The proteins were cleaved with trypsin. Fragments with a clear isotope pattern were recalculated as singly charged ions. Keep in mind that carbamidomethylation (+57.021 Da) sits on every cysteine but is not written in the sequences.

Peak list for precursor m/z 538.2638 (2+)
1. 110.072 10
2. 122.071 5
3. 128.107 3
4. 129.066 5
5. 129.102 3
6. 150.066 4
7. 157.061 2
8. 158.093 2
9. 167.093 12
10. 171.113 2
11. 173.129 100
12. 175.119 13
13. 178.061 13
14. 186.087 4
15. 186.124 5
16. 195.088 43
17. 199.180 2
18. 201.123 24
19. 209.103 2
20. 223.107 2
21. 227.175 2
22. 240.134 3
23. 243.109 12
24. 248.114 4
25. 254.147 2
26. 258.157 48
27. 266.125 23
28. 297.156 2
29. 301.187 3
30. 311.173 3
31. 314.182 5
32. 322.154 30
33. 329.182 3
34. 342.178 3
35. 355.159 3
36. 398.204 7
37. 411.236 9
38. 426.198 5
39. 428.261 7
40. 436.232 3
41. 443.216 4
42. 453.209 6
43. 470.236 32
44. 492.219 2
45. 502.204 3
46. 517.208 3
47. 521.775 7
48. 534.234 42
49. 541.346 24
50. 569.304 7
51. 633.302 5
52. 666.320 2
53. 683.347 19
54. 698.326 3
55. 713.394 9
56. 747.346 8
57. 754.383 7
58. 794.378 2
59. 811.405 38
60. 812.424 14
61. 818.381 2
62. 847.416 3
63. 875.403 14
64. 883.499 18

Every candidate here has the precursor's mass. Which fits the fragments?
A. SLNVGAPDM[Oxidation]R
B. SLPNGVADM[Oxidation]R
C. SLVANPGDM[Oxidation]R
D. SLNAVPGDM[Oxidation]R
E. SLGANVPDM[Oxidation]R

E fits best. Count of matched b and y ions: 6 for A, 5 for B, 5 for C, 5 for D and 9 for E.

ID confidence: 99%
Peak assignments: a2 at 173.129, y2-CH4SO at 258.157, y4 at 534.234, y8-CH4SO at 811.405, y4-CH4SO at 470.236, y2 at 322.154, b2 at 201.123, y6-CH4SO at 683.347, y8 at 875.403, y1 at 175.119, internal-GAN at 243.109, y6 at 747.346, y5-CH4SO at 569.304, y7-CH4SO at 754.383, y5 at 633.302, b5-NH3 at 426.198, internal-GANV at 342.178, y4-NH3 at 517.208, b3-H2O at 240.134, b4-H2O at 311.173, a4 at 301.187, b4 at 329.182, y1-NH3 at 158.093, y7 at 818.381